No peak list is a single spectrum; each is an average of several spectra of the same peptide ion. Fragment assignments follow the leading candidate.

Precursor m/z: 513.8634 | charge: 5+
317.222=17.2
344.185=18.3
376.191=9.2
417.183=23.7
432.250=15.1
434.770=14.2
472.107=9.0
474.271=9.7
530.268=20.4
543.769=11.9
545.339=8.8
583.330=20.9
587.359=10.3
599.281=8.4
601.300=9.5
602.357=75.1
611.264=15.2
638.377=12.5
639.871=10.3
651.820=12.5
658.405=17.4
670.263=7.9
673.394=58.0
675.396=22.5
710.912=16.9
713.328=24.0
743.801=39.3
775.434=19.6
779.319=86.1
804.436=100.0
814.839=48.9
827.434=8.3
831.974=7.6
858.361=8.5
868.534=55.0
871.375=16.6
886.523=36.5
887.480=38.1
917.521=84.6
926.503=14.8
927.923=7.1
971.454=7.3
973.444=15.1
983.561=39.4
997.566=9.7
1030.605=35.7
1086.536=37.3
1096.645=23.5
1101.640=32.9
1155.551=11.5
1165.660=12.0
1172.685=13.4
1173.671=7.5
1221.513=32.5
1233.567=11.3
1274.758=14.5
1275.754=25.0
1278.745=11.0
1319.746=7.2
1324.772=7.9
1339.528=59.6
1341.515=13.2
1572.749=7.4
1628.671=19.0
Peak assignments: {"317.22": "y3 +GIK", "432.25": "y4 +D", "545.34": "y5 +L", "602.36": "y6 +G", "673.39": "y7 +A", "804.44": "y8 +M", "917.52": "y9 +L", "1030.61": "y10 +L", "1101.64": "y11 +A", "1172.69": "y12 +A", "1319.75": "y13 +F", "599.28": "b6", "713.33": "b7 +N", "973.44": "b9 +PY", "1086.54": "b10 +L", "1173.67": "y12 13C"}
Rank 1: FPDPAANPYLC(cam)FAALLMAGLDGIK
Confidence in the match: 0.99
PTMs: carbamidomethylation on C11
Cleavages seen: 15 of 23
Source protein: Glutamine synthetase (glnA, P0A9C5)
Order taken from the database: F1-A6, P8-Y9, G22-K24

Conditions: Organism(s): Escherichia coli. Fragmentation = HCD.